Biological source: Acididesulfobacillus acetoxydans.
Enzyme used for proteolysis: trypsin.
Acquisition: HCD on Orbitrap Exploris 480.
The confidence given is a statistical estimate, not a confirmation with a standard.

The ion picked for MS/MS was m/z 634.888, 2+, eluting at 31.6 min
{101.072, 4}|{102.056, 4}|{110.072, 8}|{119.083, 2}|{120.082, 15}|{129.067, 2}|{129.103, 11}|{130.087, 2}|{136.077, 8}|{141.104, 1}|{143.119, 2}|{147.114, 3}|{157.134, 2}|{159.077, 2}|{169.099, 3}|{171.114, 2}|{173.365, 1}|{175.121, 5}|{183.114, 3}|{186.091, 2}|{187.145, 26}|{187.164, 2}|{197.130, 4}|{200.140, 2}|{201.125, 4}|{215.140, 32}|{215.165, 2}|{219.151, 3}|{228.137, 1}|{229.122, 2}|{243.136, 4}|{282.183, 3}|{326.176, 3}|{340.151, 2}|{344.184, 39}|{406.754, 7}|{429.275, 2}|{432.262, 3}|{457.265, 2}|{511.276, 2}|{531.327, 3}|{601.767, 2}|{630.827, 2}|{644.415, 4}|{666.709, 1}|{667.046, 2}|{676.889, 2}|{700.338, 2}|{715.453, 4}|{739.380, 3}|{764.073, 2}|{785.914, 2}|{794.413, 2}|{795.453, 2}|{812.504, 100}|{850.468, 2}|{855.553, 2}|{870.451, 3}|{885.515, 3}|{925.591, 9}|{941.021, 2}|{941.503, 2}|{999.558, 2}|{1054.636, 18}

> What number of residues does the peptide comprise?
12 residues in total.

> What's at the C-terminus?
R, arginine.

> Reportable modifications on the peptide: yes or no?
No.

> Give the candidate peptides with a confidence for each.
1. TLEIPAIVGTVR (99%)

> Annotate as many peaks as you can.
y1 = 175.121, y4 = 432.262, y5 = 531.327, y6 = 644.415, y7 = 715.453, y8 = 812.504, y8 2+ = 406.754, y9 = 925.591, y10 = 1054.636, b2 = 215.140, b3 = 344.184, b4 = 457.265, b2-H2O = 197.130, b3-H2O = 326.176, a2 = 187.145, a4 = 429.275, int PA-CO = 141.104, int GT = 159.077, int PA = 169.099, int TV-H2O = 183.114, int TV = 201.125, int LE = 243.136, int IPA = 282.183, imm E = 102.056